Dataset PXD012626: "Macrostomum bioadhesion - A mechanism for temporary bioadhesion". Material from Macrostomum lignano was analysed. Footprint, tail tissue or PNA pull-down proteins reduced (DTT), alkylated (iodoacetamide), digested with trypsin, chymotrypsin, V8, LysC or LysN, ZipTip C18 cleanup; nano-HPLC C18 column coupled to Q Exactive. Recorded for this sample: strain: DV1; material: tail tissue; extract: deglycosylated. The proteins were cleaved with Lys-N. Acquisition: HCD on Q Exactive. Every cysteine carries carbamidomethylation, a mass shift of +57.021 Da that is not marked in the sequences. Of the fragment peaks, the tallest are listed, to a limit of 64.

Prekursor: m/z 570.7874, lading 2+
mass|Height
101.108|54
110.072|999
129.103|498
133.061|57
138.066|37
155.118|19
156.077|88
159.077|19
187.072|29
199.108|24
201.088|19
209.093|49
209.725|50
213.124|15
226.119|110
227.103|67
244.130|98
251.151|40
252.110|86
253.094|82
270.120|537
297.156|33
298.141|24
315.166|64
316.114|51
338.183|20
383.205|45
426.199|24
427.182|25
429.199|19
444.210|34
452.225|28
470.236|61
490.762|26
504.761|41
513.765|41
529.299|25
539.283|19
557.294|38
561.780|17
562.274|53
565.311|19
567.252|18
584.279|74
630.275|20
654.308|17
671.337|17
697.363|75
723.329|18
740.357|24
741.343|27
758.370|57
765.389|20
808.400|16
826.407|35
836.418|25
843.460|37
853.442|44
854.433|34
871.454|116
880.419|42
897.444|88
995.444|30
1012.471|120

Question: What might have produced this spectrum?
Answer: KDAELNSLHN
Posterior probability: 0.99

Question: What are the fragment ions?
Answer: 133.061 y1 | 270.120 y2 | 383.205 y3 | 470.236 y4 | 584.279 y5 | 697.363 y6 | 826.407 y7 | 897.444 y8 | 1012.471 y9 | 244.130 b2 | 315.166 b3 | 444.210 b4 | 557.294 b5 | 671.337 b6 | 758.370 b7 | 871.454 b8 | 504.761 b9²⁺ | 252.110 y2-H2O | 253.094 y2-NH3 | 452.225 y4-H2O | 567.252 y5-NH3 | 808.400 y7-H2O | 880.419 y8-NH3 | 995.444 y9-NH3 | 226.119 b2-H2O | 227.103 b2-NH3 | 297.156 b3-H2O | 298.141 b3-NH3 | 426.199 b4-H2O | 427.182 b4-NH3 | 539.283 b5-H2O | 654.308 b6-NH3 | 740.357 b7-H2O | 741.343 b7-NH3 | 853.442 b8-H2O | 854.433 b8-NH3 | 101.108 a1 | 529.299 a5 | 843.460 a8 | 561.780 prec-H2O²⁺ | 562.274 prec-NH3²⁺ | 159.077 internal-DA-CO | 187.072 internal-DA | 201.088 internal-AE | 251.151 internal-LH | 316.114 internal-DAE | 338.183 internal-SLH | 429.199 internal-DAEL | 110.072 immonium H

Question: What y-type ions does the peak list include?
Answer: y1, y2, y3, y4, y5, y6, y7, y8 and y9.

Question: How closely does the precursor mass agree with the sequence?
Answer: The calculated value is m/z 570.7858, and the resulting error is +2.8 ppm.